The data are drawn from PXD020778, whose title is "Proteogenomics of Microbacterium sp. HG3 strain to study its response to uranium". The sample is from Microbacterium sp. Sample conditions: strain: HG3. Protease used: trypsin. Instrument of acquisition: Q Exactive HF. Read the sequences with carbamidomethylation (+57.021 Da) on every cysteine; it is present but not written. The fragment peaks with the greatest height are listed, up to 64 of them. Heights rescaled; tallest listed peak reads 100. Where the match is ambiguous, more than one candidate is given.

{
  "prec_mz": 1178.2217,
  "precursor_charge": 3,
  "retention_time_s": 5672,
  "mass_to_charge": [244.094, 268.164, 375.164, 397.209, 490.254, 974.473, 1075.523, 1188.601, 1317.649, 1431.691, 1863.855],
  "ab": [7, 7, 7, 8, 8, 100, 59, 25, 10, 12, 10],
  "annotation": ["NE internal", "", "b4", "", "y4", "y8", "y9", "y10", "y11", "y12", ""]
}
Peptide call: AVGM(+15.99)GDADWDKPQIGIASSWNEITPCNLSLDR, probability 60%
Observed mass: 3531.643 Da